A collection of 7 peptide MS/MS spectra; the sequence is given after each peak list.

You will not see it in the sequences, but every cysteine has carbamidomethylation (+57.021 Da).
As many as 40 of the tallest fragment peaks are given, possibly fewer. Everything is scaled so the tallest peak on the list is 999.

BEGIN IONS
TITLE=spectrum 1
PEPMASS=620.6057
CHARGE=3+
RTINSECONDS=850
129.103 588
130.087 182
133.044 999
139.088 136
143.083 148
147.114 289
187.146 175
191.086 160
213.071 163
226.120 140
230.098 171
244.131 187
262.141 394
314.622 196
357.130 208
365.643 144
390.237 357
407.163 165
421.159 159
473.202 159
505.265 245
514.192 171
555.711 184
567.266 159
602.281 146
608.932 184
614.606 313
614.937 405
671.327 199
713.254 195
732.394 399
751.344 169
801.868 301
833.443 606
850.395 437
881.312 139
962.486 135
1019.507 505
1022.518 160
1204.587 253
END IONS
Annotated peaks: 147.114 (y1) | 262.141 (y2) | 390.237 (y3) | 505.265 (y4) | 732.394 (y6) | 833.443 (y7) | 962.486 (y8) | 1019.507 (y9) | 1204.587 (y11) | 671.327 (y12^2) | 751.344 (y13^2) | 801.868 (y14^2) | 850.395 (y15^2) | 567.266 (y15^3) | 713.254 (b6) | 357.130 (b6^2) | 421.159 (b7^2) | 514.192 (b9^2) | 129.103 (y1-H2O) | 130.087 (y1-NH3) | 244.131 (y2-H2O) | 602.281 (y5-NH3) | 881.312 (b8-NH3) | 555.711 (b10-H2O^2) | 133.044 (a1) | 230.098 (a2) | 614.606 (p-H2O^3) | 614.937 (p-NH3^3) | 473.202 (int NDKD)
Likeliest peptide: CPTCHGQGETINDKDK
P(correct): 0.99
Matched intensity: 83%
Source protein: DnaJ homolog subfamily A member 2-like (LOC113501015, A0A7E5WAV9)
Location: 180-195
Measured neutral mass: 1858.795 Da
Order taken from the database: I11-N12

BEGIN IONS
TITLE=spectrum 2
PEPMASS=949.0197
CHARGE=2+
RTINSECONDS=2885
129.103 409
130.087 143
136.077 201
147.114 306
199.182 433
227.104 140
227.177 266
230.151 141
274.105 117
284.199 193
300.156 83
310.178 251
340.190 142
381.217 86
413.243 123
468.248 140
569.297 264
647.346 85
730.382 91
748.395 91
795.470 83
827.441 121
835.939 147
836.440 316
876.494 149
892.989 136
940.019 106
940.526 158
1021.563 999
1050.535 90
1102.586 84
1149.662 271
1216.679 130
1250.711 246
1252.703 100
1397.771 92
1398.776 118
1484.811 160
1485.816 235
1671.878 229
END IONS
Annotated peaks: 147.114 (y1) | 310.178 (y2) | 381.217 (y3) | 468.248 (y4) | 569.297 (y5) | 795.470 (y7) | 1021.563 (y9) | 1149.662 (y10) | 1250.711 (y11) | 1397.771 (y12) | 1484.811 (y13) | 835.939 (y15^2) | 227.177 (b2) | 284.199 (b3) | 413.243 (b4) | 647.346 (b6) | 748.395 (b7) | 876.494 (b8) | 1102.586 (b10) | 129.103 (y1-H2O) | 130.087 (y1-NH3) | 730.382 (b7-H2O) | 199.182 (a2) | 940.019 (p-H2O^2) | 227.104 (int PE) | 230.151 (int TK) | 274.105 (int GES) | 300.156 (int LGE) | 340.190 (int PEI) | 136.077 (imm. Y) | 940.526 (p-H2O^2+i) | 1398.776 (y12+i) | 1485.816 (y13+i)
Likeliest peptide: LLGESFTKPEIITSAYK
P(correct): 0.99
Matched intensity: 85%
Source protein: Kinesin-like protein KIF20B isoform X1 (LOC113499871, A0A7E5W7P1)
Location: 1131-1147
Measured neutral mass: 1896.025 Da
Order taken from the database: P9-E10

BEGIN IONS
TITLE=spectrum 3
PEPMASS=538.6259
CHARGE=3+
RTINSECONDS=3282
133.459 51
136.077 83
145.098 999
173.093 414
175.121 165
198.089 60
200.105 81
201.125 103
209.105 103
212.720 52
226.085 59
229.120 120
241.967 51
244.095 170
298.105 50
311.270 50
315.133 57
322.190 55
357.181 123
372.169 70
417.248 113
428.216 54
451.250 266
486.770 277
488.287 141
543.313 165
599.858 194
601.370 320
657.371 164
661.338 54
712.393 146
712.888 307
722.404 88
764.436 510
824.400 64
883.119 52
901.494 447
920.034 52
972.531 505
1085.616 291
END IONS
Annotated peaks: 175.121 (y1) | 417.248 (y3) | 488.287 (y4) | 601.370 (y5) | 764.436 (y6) | 901.494 (y7) | 451.250 (y7^2) | 972.531 (y8) | 486.770 (y8^2) | 1085.616 (y9) | 543.313 (y9^2) | 599.858 (y10^2) | 657.371 (y11^2) | 173.093 (b2) | 712.393 (y12-H2O^2) | 712.888 (y12-NH3^2) | 145.098 (a2) | 200.105 (int AQ) | 201.125 (int DI-CO) | 209.105 (int AH) | 229.120 (int DI) | 244.095 (int QD) | 315.133 (int AQD) | 322.190 (int LAH) | 357.181 (int QDI) | 372.169 (int AHY) | 428.216 (int AQDI) | 136.077 (imm. Y)
Likeliest peptide: TAQDILAHYLALER
P(correct): 0.99
Matched intensity: 90%
Source protein: Conserved oligomeric Golgi complex subunit 4 (LOC113501375, A0A7E5WCD6)
Location: 362-375
Measured neutral mass: 1612.856 Da
Order taken from the database: T1-A2, L12-E13

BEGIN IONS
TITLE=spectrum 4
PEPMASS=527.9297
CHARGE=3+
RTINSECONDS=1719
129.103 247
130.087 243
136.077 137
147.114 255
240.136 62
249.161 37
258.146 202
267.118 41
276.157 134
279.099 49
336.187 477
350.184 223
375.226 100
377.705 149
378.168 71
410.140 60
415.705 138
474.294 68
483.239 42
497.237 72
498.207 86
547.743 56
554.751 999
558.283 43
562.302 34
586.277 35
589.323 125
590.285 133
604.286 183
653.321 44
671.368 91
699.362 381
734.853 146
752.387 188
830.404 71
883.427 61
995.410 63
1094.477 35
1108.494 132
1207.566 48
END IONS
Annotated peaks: 147.114 (y1) | 276.157 (y2) | 375.226 (y3) | 474.294 (y4) | 589.323 (y5) | 752.387 (y6) | 883.427 (y7) | 653.321 (y10^2) | 734.853 (y11^2) | 562.302 (b4) | 699.362 (b5) | 350.184 (b5^2) | 830.404 (b6) | 415.705 (b6^2) | 497.237 (b7^2) | 1108.494 (b8) | 554.751 (b8^2) | 1207.566 (b9) | 604.286 (b9^2) | 129.103 (y1-H2O) | 130.087 (y1-NH3) | 258.146 (y2-H2O) | 249.161 (a2) | 671.368 (a5) | 279.099 (int YD) | 378.168 (int YDV) | 410.140 (int MYD) | 586.277 (int YREH) | 136.077 (imm. Y)
Likeliest peptide: IYREHMYDVVEK
P(correct): 0.99
Matched intensity: 79%
Source protein: Sin3 histone deacetylase corepressor complex component SDS3 isoform X1 (LOC113508796, A0A7E5X3A2)
Location: 125-136
Measured neutral mass: 1580.767 Da
Order taken from the database: R3-E4

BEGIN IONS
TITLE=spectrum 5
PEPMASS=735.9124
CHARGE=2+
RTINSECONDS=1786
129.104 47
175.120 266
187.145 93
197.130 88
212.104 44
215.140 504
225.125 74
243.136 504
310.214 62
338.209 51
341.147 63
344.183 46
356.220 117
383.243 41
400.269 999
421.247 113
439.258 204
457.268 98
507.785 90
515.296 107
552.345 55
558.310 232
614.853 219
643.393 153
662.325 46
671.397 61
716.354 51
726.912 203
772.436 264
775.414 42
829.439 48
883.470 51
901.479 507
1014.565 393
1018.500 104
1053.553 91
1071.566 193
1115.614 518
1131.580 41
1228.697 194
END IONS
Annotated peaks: 175.120 (y1) | 400.269 (y3) | 515.296 (y4) | 643.393 (y5) | 772.436 (y6) | 901.479 (y7) | 1014.565 (y8) | 507.785 (y8^2) | 1115.614 (y9) | 558.310 (y9^2) | 1228.697 (y10) | 614.853 (y10^2) | 671.397 (y11^2) | 243.136 (b2) | 356.220 (b3) | 457.268 (b4) | 1071.566 (b9) | 383.243 (y3-NH3) | 883.470 (y7-H2O) | 225.125 (b2-H2O) | 338.209 (b3-H2O) | 439.258 (b4-H2O) | 552.345 (b5-H2O) | 1053.553 (b9-H2O) | 215.140 (a2) | 726.912 (p-H2O^2) | 344.183 (int TLE)
Likeliest peptide: ELLTLEEKDPKR
P(correct): 0.99
Matched intensity: 88%
Source protein: Small ribosomal subunit protein uS4 (LOC113502023, A0A7E5WFJ6)
Location: 60-71
Measured neutral mass: 1469.810 Da
Order taken from the database: P10-K11

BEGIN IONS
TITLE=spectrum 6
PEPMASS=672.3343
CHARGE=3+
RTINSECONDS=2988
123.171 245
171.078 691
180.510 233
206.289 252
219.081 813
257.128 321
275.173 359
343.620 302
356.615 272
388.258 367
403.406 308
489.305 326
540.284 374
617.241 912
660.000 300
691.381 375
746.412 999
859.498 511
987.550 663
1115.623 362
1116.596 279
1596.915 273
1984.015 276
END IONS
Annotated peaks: 275.173 (y2) | 388.258 (y3) | 489.305 (y4) | 746.412 (y6) | 859.498 (y7) | 987.550 (y8) | 1115.623 (y9) | 617.241 (b6) | 691.381 (y12-NH3^2) | 219.081 (a2) | 257.128 (int QQ) | 540.284 (int PSVQQ)
Likeliest peptide: DMQGNAPSVQQLEQTLQK
P(correct): 0.90
Matched intensity: 65%
Source protein: Protein bunched, class 2/F/G isoform-like isoform X1 (LOC113496689, A0A7E5VTX6)
Location: 273-290
Measured neutral mass: 2013.981 Da
Order taken from the database: D1-A6, P7-V9, E13-Q14, Q17-K18

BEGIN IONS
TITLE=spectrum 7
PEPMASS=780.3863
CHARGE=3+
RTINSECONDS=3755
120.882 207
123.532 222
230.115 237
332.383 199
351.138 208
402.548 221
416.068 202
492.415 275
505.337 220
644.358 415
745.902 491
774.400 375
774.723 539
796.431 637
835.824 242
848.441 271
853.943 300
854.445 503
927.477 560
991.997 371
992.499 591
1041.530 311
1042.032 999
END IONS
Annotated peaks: 644.358 (y6) | 848.441 (y8) | 745.902 (y13^2) | 796.431 (y14^2) | 853.943 (y15^2) | 927.477 (y16^2) | 991.997 (y17^2) | 1041.530 (y18^2) | 774.400 (y7-NH3) | 230.115 (a2) | 774.723 (p-NH3^3) | 854.445 (y15^2+i) | 992.499 (y17^2+i)
Likeliest peptide: QEVEFDTPFRELGFPGAPFR
P(correct): 0.90
Matched intensity: 65%
Source protein: FACT complex subunit (LOC113504542, A0A7E5WQQ8)
Location: 799-818
Measured neutral mass: 2338.137 Da
Order taken from the database: Q1-E2, P8-L12, G13-F14, P15-R20

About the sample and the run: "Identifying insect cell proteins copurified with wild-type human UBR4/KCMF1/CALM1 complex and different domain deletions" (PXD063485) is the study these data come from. The sample comes from Trichoplusia ni. Conditions of this sample: strain: High Five cells; material: purified recombinant human UBR4/KCMF1/CALM1 complex with copurified insect proteins; extract: HisTrap affinity and size-exclusion purification. The protease used was trypsin. Note that the data were acquired on Orbitrap Exploris 480 with HCD fragmentation.